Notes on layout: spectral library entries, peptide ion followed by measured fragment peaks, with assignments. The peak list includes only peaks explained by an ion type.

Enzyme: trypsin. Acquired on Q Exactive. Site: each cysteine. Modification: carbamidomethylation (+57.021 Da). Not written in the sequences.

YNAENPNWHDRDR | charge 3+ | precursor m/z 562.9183
(136.076 1000) "Y immonium"
(158.092 55) "y_1-NH3"
(175.119 316) "y_1"
(201.087 47) "internal AE"
(212.103 86) "internal NP"
(261.087 113) "b_2-NH3"
(272.136 50) "y_2-H2O"
(278.114 166) "b_2"
(290.147 43) "y_2"
(315.131 43) "internal NAE"
(428.237 123) "y_3-H2O"
(446.247 66) "y_3"
(544.249 45) "y_4-NH3"
(650.269 56) "internal PNWHD"
(681.308 118) "y_5-NH3"
(867.389 80) "y_6-NH3"
(884.415 58) "y_6"
(981.434 98) "y_7-NH3"
(1078.489 362) "y_8-NH3"
(1095.509 778) "y_8"
(1209.551 470) "y_9"
(1320.587 103) "y_10-H2O"
(1338.595 206) "y_10"
(1391.616 76) "y_11-H2O"
(1409.630 869) "y_11"
(1506.649 292) "y_12-NH3"
(1523.674 618) "y_12"
Confidence in the match: 99%

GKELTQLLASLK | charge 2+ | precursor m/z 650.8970
(129.103 1000) "y_1-H2O"
(130.087 92) "y_1-NH3"
(147.113 157) "y_1"
(169.097 92) "b_2-NH3"
(186.124 461) "b_2"
(230.114 63) "internal TQ"
(260.197 84) "y_2"
(297.156 204) "b_3-H2O"
(315.167 289) "b_3"
(343.198 102) "internal LTQ"
(347.230 163) "y_3"
(400.256 80) "y_4-H2O"
(418.268 244) "y_4"
(428.252 76) "b_4"
(456.284 63) "internal LTQL"
(531.351 193) "y_5"
(644.435 196) "y_6"
(755.467 92) "y_7-NH3"
(770.439 78) "b_7"
(772.496 188) "y_7"
(873.543 615) "y_8"
(986.626 464) "y_9"
(1097.654 89) "y_10-H2O"
(1115.669 523) "y_10"
(1243.765 57) "y_11"
(1300.790 133) "prec"
Confidence in the match: 99%

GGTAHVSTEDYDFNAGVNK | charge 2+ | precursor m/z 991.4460
(110.071 905) "H immonium"
(120.081 331) "F immonium"
(129.102 583) "y_1-H2O"
(130.086 85) "y_1-NH3"
(136.075 275) "Y immonium"
(147.112 114) "y_1"
(186.087 117) "internal NA"
(198.087 148) "b_3-H2O"
(209.103 109) "internal AH"
(209.139 281) "internal HV-CO"
(216.098 98) "b_3"
(237.134 203) "internal HV"
(243.144 95) "y_2-H2O"
(244.129 242) "y_2-NH3"
(261.155 601) "y_2"
(360.224 74) "y_3"
(396.198 833) "a_5"
(406.183 86) "b_5-H2O"
(417.242 333) "y_4"
(424.192 1000) "b_5"
(488.281 237) "y_5"
(495.267 571) "a_6"
(523.261 542) "b_6"
(602.320 112) "y_6"
(610.291 105) "b_7"
(749.388 208) "y_7"
(955.414 183) "b_10"
(1233.491 117) "b_12"
(1459.630 225) "y_13"
Confidence in the match: 99%

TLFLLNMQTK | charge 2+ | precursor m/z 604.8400
(101.070 100) "Q immonium"
(120.081 472) "F immonium"
(129.103 182) "y_1-H2O"
(130.086 43) "y_1-NH3"
(147.112 55) "y_1"
(187.144 1000) "a_2"
(215.139 395) "b_2"
(228.134 73) "internal LN"
(233.165 181) "internal LF-CO"
(246.091 20) "internal NM"
(248.161 66) "y_2"
(260.106 32) "internal MQ"
(261.160 110) "internal LF"
(341.219 46) "internal LLN"
(358.209 53) "y_3-H2O"
(359.194 85) "y_3-NH3"
(362.209 84) "b_3"
(374.150 34) "internal NMQ"
(376.221 69) "y_3"
(507.258 95) "y_4"
(621.303 149) "y_5"
(734.386 204) "y_6"
(847.474 106) "y_7"
(994.533 204) "y_8"
Confidence in the match: 99%

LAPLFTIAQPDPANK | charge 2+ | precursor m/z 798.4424
(120.081 218) "F immonium"
(129.102 117) "y_1-H2O"
(130.086 58) "y_1-NH3"
(141.102 34) "internal AP-CO"
(147.112 63) "y_1"
(157.133 76) "a_2"
(169.097 115) "internal AP"
(183.149 623) "internal PL-CO"
(185.128 97) "b_2"
(200.103 56) "internal AQ"
(211.143 524) "internal PL"
(213.087 36) "internal PD"
(215.138 58) "internal TI"
(226.118 36) "internal QP"
(261.156 233) "y_2"
(282.180 119) "b_3"
(283.139 99) "internal PAN"
(284.123 70) "internal DPA"
(332.192 64) "y_3"
(358.211 164) "internal PLF"
(411.232 63) "y_4-H2O"
(412.219 109) "y_4-NH3"
(414.234 34) "internal TIAQ"
(429.244 1000) "y_4"
(459.259 135) "internal PLFT"
(641.325 451) "y_6"
(752.356 116) "y_7-NH3"
(840.420 225) "y_8"
(953.491 97) "y_9"
(1054.550 148) "y_10"
(1201.612 147) "y_11"
Confidence in the match: 99%